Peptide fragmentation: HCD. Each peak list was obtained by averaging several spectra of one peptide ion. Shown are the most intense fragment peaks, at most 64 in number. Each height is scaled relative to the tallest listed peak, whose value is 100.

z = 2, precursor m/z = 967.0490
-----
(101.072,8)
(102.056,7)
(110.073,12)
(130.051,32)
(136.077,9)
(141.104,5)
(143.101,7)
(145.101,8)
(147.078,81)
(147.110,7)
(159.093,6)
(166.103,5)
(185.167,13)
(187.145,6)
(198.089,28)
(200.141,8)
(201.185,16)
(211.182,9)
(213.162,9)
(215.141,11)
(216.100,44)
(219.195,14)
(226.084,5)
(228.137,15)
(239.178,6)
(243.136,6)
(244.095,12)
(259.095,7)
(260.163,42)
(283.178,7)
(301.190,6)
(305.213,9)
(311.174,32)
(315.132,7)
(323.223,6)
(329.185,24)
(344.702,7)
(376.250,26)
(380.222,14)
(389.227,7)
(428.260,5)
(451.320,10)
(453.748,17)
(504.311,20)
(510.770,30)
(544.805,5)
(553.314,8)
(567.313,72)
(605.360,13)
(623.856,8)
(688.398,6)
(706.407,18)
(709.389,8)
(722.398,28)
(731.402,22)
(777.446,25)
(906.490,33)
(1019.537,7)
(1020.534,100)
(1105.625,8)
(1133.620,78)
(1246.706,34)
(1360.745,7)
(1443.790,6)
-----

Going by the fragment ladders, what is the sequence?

Neutral mass 1932.083 Da (precursor m/z 967.0490, 2+).

b ladder (N-terminus first), start = proton (1.007):
b1 376.250: +375.243 = A with the terminal +304.21
b2 504.311: +128.061 = Q
b3 605.360: +101.049 = T
b4 706.407: +101.047 = T
b5 777.446: +71.039 = A
b6 906.490: +129.044 = E
b7 1020.534: +114.044 = N
b8 1133.620: +113.086 = L/I
b9 1246.706: +113.086 = L/I
b10 1360.745: +114.039 = N
Last b ion to MH+ minus water: 554.34 = an unresolved gap

Putting the steps together: [+304.2054]-AQTTAENLLN(554.34 Da). This is not a full sequence. L stands for leucine or isoleucine, which have the same mass.

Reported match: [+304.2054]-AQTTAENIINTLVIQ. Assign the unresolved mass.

- TLVIQ: calculated 554.343, observed 554.34
Its calculated mass is 1932.083 Da, and the precursor gives 1932.083.

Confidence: 0.99
Fragment ions: b_7 = 1020.534, y_1 = 147.078, b_8 = 1133.620, internal NT = 216.100, y_2 = 260.163, b_9 = 1246.706, b_6 = 906.490, internal INT-H2O = 311.174, y_1-NH3 = 130.051, internal NT-H2O = 198.089, b_1 = 376.250, b_5 = 777.446, internal INT = 329.185, b_2 = 504.311, b_4 = 706.407, internal NI = 228.137, b_3 = 605.360, internal LV-CO = 185.167, internal EN = 244.095, internal TL = 215.141, cleaved tag = 305.213, internal LV = 213.162, Q immonium = 101.072, a_8 = 1105.625, internal NI-CO = 200.141, internal AEN = 315.132, E immonium = 102.056, b_10 = 1360.745, internal TL-CO = 187.145, y_2-NH3 = 243.136, b_11-H2O = 1443.790, b_4-H2O = 688.398, internal EN-H2O = 226.084, internal NTLV = 428.260